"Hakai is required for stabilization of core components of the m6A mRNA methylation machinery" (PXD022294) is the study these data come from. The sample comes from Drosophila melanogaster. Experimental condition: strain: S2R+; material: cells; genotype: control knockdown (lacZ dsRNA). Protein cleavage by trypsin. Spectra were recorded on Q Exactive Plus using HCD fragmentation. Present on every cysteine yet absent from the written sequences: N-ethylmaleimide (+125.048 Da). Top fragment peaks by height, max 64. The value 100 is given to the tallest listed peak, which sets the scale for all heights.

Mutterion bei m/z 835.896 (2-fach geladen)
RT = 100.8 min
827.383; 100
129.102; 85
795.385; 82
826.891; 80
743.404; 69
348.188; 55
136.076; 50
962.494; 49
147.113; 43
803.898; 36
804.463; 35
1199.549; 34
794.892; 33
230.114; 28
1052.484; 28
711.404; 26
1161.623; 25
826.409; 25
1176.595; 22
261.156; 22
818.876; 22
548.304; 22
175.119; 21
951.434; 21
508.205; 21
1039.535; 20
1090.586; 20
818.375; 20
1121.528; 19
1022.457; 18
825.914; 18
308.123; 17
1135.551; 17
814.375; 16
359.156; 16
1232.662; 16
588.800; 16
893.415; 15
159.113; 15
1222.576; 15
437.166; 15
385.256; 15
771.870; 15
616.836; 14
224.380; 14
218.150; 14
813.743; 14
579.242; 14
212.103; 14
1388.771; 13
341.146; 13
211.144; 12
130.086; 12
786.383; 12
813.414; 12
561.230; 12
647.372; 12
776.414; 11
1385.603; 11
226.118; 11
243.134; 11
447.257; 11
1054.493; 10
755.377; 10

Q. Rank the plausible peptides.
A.
* QTEIFTHFM[+15.9949]TNSAK [secure, 99%]

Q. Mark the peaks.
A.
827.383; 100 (p-NH3++)
129.102; 85 (y1-H2O)
795.385; 82 (none)
826.891; 80 (p-H2O++)
743.404; 69 (none)
348.188; 55 (none)
136.076; 50 (none)
962.494; 49 (none)
147.113; 43 (y1)
803.898; 36 (p-CH4SO++)
804.463; 35 (none)
1199.549; 34 (y10)
794.892; 33 (none)
230.114; 28 (b2)
1052.484; 28 (y9)
711.404; 26 (none)
1161.623; 25 (none)
826.409; 25 (none)
1176.595; 22 (none)
261.156; 22 (none)
818.876; 22 (none)
548.304; 22 (none)
175.119; 21 (none)
951.434; 21 (y8)
508.205; 21 (none)
1039.535; 20 (none)
1090.586; 20 (none)
818.375; 20 (none)
1121.528; 19 (none)
1022.457; 18 (none)
825.914; 18 (none)
308.123; 17 (none)
1135.551; 17 (y10-CH4SO)
814.375; 16 (y7)
359.156; 16 (b3)
1232.662; 16 (none)
588.800; 16 (none)
893.415; 15 (none)
159.113; 15 (none)
1222.576; 15 (none)
437.166; 15 (none)
385.256; 15 (none)
771.870; 15 (y13++)
616.836; 14 (none)
224.380; 14 (none)
218.150; 14 (y2)
813.743; 14 (none)
579.242; 14 (none)
212.103; 14 (b2-H2O)
1388.771; 13 (none)
341.146; 13 (b3-H2O)
211.144; 12 (none)
130.086; 12 (y1-NH3)
786.383; 12 (none)
813.414; 12 (none)
561.230; 12 (none)
647.372; 12 (none)
776.414; 11 (none)
1385.603; 11 (none)
226.118; 11 (none)
243.134; 11 (none)
447.257; 11 (none)
1054.493; 10 (none)
755.377; 10 (none)
Probably co-isolated: SGYEAAKWEVTVSNK, charge 2, m/z 834.91; its peaks: y2 261.156, b3 308.123, y3 348.188, b4 437.166, y4 447.257, b5 508.205, y5 548.304, b6 579.242, y6 647.372, y7 776.414, b8 893.415, y8 962.494, b9 1022.457, y9 1090.586, b10 1121.528, y10 1161.623, b11 1222.576, y11 1232.662